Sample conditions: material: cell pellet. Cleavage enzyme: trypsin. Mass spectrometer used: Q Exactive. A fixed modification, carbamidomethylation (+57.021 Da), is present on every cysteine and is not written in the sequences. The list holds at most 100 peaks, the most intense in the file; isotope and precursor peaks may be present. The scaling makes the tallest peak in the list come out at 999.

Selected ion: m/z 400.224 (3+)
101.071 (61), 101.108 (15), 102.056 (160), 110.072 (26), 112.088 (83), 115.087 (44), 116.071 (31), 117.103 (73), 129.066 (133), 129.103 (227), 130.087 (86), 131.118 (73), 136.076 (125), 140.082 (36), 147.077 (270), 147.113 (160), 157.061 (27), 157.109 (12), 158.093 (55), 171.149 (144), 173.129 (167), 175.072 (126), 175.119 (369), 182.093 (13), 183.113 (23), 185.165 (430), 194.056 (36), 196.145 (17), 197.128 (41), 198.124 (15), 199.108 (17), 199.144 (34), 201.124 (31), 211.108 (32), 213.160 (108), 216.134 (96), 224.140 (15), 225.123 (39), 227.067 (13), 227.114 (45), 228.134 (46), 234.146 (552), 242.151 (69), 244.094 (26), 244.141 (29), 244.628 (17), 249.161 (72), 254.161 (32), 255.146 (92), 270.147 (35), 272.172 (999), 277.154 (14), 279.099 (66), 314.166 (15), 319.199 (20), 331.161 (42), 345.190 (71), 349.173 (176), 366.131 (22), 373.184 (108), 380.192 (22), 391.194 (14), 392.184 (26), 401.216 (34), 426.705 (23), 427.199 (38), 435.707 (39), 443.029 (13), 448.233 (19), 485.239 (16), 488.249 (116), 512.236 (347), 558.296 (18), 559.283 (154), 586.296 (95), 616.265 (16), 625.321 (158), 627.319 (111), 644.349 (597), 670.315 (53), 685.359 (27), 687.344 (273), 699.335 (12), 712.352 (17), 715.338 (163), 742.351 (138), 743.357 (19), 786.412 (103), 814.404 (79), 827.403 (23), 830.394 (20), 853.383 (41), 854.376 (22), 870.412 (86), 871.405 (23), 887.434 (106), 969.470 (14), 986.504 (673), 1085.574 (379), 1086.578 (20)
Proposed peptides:
1) IVVQDSREPR | 98%
Calculated mass: 1197.6466 Da | Intensity explained: 51% | Bond coverage: 7 of 9 | Order taken from the database: S6-E8
Interpreted peaks:
Imm-Q	101.071
Imm-E	102.056
Imm-R-NH3	112.088
y(1)-H2O	157.109
y(1)-NH3	158.093
int(VV-CO)	171.149
y(1)	175.119
a(2)	185.165
int(VV)	199.144
b(2)	213.160
int(VQ)	228.134
int(QD)	244.094
int(SR)	244.141
y(2)-H2O	254.161
y(2)-NH3	255.146
y(2)	272.172
y(5)-NH3^2+	314.166
int(SRE)	373.184
y(6)^2+	380.192
y(7)-NH3^2+	435.707
y(8)-NH3^2+	485.239
b(6)-NH3	625.321
y(5)-NH3	627.319
y(5)	644.349
y(6)-NH3	742.351
y(6)-NH3 isotope	743.357
y(7)-NH3	870.412
y(7)	887.434
y(8)-NH3	969.470
y(8)	986.504
y(9)	1085.574
y(9) isotope	1086.578
Another precursor seems to contribute: LQAPTDR [z=2] - b(2) 242.151, y(3) 391.194, y(4) 488.249, y(5) 559.283, y(6) 687.344